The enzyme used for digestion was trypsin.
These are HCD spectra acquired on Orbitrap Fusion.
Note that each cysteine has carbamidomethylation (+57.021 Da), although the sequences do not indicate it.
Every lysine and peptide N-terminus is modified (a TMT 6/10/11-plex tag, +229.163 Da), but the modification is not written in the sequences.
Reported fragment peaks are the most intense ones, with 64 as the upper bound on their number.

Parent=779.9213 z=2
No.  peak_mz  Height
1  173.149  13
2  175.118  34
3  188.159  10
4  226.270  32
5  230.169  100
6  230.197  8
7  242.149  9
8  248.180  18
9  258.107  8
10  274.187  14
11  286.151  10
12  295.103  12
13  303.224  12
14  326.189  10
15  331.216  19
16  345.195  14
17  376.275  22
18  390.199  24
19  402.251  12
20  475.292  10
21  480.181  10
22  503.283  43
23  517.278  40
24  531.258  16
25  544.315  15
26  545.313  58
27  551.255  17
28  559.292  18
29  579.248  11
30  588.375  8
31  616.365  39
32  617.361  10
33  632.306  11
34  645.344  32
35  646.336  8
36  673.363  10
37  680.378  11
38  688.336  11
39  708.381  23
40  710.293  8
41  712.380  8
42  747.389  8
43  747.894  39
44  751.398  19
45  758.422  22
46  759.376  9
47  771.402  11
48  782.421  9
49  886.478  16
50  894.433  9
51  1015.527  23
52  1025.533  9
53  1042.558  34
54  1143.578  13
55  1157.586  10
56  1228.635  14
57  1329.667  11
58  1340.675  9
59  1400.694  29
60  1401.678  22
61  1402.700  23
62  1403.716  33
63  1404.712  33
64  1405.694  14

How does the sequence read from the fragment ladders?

Converting the precursor at m/z 779.9213 (2+) to neutral mass gives 1557.828 Da.

Series: y; read from: C-terminus; start: water plus a proton (19.018):
y1 175.118: +156.100 = R
y 544.315: +369.197 = a gap, not read here
y 673.363: +129.048 = E
y 1042.558: +369.195 = a gap, not read here
y 1157.586: +115.028 = D
y 1228.635: +71.049 = A
Final y -> MH+: 330.20 = T with the terminal +229.16

b series, N-terminal end first, starting from the mass of a proton (1.007):
b1 331.216: +330.209 = T with the terminal +229.16
b2 402.251: +71.035 = A
b3 517.278: +115.027 = D
b4 645.344: +128.066 = Q
b5 758.422: +113.078 = L/I
b6 886.478: +128.056 = Q
b7 1015.527: +129.049 = E
b8 1143.578: +128.051 = Q
Last b ion to MH+ minus water: 397.25 = a gap, not read here

From b 1143.578, y 175.118 and the neutral mass: 241.15 = a gap that fits L/I + Q (order open)

What the steps support is TADQLQEQ[gap 241.15]R; they leave the rest open. L is written for L/I.

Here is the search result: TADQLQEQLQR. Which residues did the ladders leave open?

The gap of 241.15 is LQ, calculated 241.143.
Its calculated mass is 1557.831 Da, and the precursor gives 1557.828.

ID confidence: 99%
Peak annotations:
* 175.12 = y1
* 544.32 = y4
* 673.36 = y5
* 1042.56 = y8
* 1157.59 = y9
* 1228.64 = y10
* 331.22 = b1
* 402.25 = b2
* 517.28 = b3
* 645.34 = b4
* 758.42 = b5
* 886.48 = b6
* 1015.53 = b7
* 1143.58 = b8
* 286.15 = y2-NH3
* 1025.53 = y8-NH3
* 303.22 = a1
* 771.40 = precursor-NH3++
* 230.17 = intact tag